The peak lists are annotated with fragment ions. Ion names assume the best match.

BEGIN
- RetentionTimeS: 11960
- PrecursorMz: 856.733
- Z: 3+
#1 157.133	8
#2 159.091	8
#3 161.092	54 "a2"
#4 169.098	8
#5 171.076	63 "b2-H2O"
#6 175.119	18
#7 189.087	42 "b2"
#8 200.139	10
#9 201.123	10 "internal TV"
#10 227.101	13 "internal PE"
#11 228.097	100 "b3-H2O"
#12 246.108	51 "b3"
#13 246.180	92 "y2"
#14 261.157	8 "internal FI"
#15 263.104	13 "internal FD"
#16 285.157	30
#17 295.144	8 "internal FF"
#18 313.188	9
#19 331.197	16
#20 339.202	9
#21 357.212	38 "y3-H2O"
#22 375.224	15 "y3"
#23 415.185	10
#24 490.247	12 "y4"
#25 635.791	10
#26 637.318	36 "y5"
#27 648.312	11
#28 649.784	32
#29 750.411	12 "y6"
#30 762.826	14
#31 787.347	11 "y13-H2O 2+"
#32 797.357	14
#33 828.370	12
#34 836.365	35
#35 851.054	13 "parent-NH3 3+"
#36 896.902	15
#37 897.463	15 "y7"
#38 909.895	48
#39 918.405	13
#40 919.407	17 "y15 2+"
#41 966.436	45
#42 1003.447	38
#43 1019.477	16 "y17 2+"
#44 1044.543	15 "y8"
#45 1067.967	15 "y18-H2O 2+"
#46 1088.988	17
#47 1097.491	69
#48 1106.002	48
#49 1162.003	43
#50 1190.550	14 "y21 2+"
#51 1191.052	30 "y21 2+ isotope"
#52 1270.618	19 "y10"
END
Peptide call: STGIGDTVFVGPEPEFFIFDEVK, carrying a calcium ion in place of two protons (+37.947 Da) at an undetermined site
Confidence in the match: very likely
Other possibilities: nothing close
Observed mass: 2567.177 Da

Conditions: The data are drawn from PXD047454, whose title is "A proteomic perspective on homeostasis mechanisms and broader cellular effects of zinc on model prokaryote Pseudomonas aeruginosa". The sample comes from Pseudomonas aeruginosa PAO1. The peptides come from proteins digested with trypsin. MS used: Q Exactive.